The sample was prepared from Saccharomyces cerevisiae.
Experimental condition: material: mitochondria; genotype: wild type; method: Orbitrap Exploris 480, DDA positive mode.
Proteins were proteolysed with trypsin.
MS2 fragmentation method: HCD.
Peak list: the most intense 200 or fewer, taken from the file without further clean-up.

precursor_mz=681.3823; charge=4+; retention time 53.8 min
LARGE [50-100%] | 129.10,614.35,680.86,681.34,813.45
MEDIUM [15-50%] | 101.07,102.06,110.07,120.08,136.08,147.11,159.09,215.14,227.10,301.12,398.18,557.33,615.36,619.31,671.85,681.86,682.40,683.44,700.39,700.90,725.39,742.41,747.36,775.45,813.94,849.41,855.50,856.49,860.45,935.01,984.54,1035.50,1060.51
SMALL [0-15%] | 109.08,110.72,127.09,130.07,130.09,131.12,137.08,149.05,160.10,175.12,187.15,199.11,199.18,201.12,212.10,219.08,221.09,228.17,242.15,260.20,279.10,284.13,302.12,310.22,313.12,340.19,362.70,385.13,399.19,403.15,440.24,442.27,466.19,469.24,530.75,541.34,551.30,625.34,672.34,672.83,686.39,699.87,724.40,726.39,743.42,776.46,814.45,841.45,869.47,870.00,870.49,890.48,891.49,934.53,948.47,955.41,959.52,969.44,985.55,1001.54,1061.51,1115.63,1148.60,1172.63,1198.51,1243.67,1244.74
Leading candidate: VKPWNPPQKPNLPELELQGPEALK [almost certain]
Calculated monoisotopic mass: 2721.4854 Da | Precursor mass error: +5.4 ppm | Backbone bonds with an ion: 12 of 23 | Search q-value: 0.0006 | Protein match: ATP synthase subunit H, mitochondrial (ATP14, Q12349) | Termini: one end was not made by the enzyme | Order taken from the database: V1-K2, P3-N5, P6-P10, N11-L12, P13-E14, P20-A22
Fragment ions:
- Q immonium, 101.07
- E immonium, 102.06
- y1-H2O, 129.10
- y1-NH3, 130.09
- y1, 147.11
- W immonium, 159.09
- b2, 228.17
- y2, 260.20
- y7-H2O^2+, 362.70
- int. PWN, 398.18
- int. PWN M+1, 399.19
- y4-H2O, 442.27
- y5, 557.33
- y6, 614.35
- y6 M+1, 615.36
- b5, 625.34
- b12^2+, 700.39
- b12^2+ M+1, 700.90
- y7-H2O, 724.40
- y7-NH3, 725.39
- y7-NH3 M+1, 726.39
- y7, 742.41
- b14^2+, 813.45
- b14^2+ M+1, 813.94
- b14^2+ M+2, 814.45
- y8, 855.50
- b15^2+, 870.00
- b16^2+, 934.53
- y9, 984.54
- y9 M+1, 985.55
- b10, 1172.63